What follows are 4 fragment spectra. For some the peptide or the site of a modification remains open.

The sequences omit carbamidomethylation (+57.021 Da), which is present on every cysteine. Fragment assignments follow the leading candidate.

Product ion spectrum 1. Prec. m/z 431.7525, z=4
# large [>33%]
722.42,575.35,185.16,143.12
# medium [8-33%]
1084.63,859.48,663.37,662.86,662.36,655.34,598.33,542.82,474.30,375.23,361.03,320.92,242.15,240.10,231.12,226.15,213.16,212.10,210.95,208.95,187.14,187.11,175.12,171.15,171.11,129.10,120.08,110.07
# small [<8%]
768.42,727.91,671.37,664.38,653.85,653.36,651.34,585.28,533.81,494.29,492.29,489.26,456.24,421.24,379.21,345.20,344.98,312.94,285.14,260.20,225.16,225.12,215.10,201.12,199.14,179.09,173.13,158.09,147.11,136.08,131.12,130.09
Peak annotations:
175.12 y(1)+ +R
375.23 y(3)+ +SL
474.30 y(4)+ +V
575.35 y(5)+ +T
722.42 y(6)+ +F
859.48 y(7)+ +H
494.29 y(8)++ +K
1084.63 y(9)+ +P
542.82 y(9)++
671.37 y(11)++ +QE
727.91 y(12)++ +L
171.11 b(2)+ +GL
158.09 y(1)-NH3+
421.24 y(7)-H2O++
533.81 y(9)-H2O++
598.33 y(10)-H2O++
662.36 y(11)-H2O++
662.86 y(11)-NH3++
143.12 a(2)+
173.13 int(TV-CO)
185.16 int(LV-CO)
187.11 int(VS)
201.12 int(TV)
213.16 int(LV)
226.15 int(PK)
242.15 int(LQ)
285.14 int(HF)
110.07 imm H
120.08 imm F
Proposed peptide: GLVLQEPKHFTVSLR (confidence 99%)
Error: +1.6 ppm | Bond coverage: 11 of 14 | Protein match: Galectin-12 (LGALS12, Q96DT0) | Organism: Homo sapiens

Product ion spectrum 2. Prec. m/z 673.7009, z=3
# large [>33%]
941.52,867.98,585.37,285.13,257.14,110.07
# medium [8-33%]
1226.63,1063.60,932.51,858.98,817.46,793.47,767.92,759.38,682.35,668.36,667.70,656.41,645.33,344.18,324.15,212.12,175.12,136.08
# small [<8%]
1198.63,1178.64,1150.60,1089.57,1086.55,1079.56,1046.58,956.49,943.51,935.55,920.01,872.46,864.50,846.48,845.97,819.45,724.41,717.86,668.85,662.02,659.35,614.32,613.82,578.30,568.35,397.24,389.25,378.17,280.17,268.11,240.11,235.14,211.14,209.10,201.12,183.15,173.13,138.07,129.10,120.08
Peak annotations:
175.12 y(1)+ +R
389.25 y(3)+ +TL
585.37 y(5)+ +PV
656.41 y(6)+ +A
793.47 y(7)+ +H
397.24 y(7)++
864.50 y(8)+ +A
935.55 y(9)+ +A
1063.60 y(10)+ +Q
1178.64 y(11)+ +D
724.41 y(13)++ +LR
767.92 y(14)++ +S
817.46 y(15)++ +V
867.98 y(16)++ +T
941.52 y(17)++ +F
285.13 b(2)+ +HF
956.49 b(8)+
578.30 b(10)++ +QA
1226.63 b(11)+ +A
613.82 b(11)++
682.35 b(12)++ +H
717.86 b(13)++ +A
568.35 y(5)-NH3+
1046.58 y(10)-NH3+
858.98 y(16)-H2O++
932.51 y(17)-H2O++
257.14 a(2)+
1198.63 a(11)+
667.70 precursor-H2O+++
173.13 int(TV-CO)
201.12 int(TV)
209.10 int(AH)
110.07 imm H
120.08 imm F
614.32 b(11)++ M+1
Proposed peptide: HFTVSLRDQAAHAPVTLR (confidence 99%)
Error: -0.1 ppm | Bond coverage: 14 of 17 | Protein match: Galectin-12 (LGALS12, Q96DT0) | Organism: Homo sapiens

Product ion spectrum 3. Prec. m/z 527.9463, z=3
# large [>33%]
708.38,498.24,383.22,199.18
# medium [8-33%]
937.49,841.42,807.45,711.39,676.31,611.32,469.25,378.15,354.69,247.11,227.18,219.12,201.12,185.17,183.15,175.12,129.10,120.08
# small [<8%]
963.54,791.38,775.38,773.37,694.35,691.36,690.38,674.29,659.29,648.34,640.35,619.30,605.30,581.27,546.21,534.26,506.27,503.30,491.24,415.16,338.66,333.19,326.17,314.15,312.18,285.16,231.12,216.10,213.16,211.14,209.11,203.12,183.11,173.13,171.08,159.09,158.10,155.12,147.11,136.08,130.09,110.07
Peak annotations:
175.12 y(1)+ +R
312.18 y(2)+ +H
383.22 y(3)+ +A
498.24 y(4)+ +D
611.32 y(5)+ +L
708.38 y(6)+ +P
354.69 y(6)++
807.45 y(7)+ +V
963.54 y(9)+ +GV
247.11 b(2)+ +M[Oxidation]V
378.15 b(3)+ +M
491.24 b(4)+ +L
619.30 b(5)+ +Q
676.31 b(6)+ +G
775.38 b(7)+ +V
183.11 b(2)-CH4SO+
314.15 b(3)-CH4SO+
659.29 b(6)-NH3+
219.12 a(2)+
183.15 int(PL-CO)
203.12 int(VM-CO)
209.11 int(AH)
211.14 int(PL)
231.12 int(VM)
285.16 int(QGV)
326.17 int(PLD)
534.26 int(PLDAH)
110.07 imm H
Proposed peptide: M[Oxidation]VMLQGVVPLDAHR (confidence 60%) or MVM[Oxidation]LQGVVPLDAHR (confidence 40%)
Too few site-determining ions to place the modification firmly.
Protein match: Galectin-12 (LGALS12, Q96DT0) | Organism: Homo sapiens

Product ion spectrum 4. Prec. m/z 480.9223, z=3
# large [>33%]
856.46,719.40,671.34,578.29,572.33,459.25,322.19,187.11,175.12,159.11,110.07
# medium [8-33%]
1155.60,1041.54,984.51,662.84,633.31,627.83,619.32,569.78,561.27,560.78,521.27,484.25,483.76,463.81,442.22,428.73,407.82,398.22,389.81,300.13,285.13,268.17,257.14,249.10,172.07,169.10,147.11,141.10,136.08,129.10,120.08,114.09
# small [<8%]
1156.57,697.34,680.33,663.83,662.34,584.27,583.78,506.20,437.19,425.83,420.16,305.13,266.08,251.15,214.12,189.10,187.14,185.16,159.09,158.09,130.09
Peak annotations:
175.12 y(1)+ +R
322.19 y(2)+ +F
459.25 y(3)+ +H
572.33 y(4)+ +L
719.40 y(5)+ +F
856.46 y(6)+ +H
428.73 y(6)++
984.51 y(7)+ +Q
1041.54 y(8)+ +G
521.27 y(8)++
578.29 y(9)++ +N
627.83 y(10)++ +V
671.34 y(11)++ +S
187.11 b(2)+ +VS
158.09 y(1)-NH3+
442.22 y(3)-NH3+
484.25 y(7)-NH3++
569.78 y(9)-NH3++
619.32 y(10)-NH3++
662.34 y(11)-H2O++
662.84 y(11)-NH3++
169.10 b(2)-H2O+
268.17 b(3)-H2O+
159.11 a(2)+
172.07 int(NG)
214.12 int(VN)
251.15 int(LH)
257.14 int(HF-CO)
285.13 int(HF)
300.13 int(NGQ)
398.22 int(HFL)
437.19 int(NGQH)
110.07 imm H
120.08 imm F
Proposed peptide: VSVNGQHFLHFR (confidence 99%)
Error: +2.0 ppm | Bond coverage: 11 of 11 | Protein match: Galectin-12 (LGALS12, Q96DT0) | Organism: Homo sapiens

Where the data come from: The origin of the sample is Homo sapiens. Proteins were cut into peptides with trypsin. Frag. method: HCD.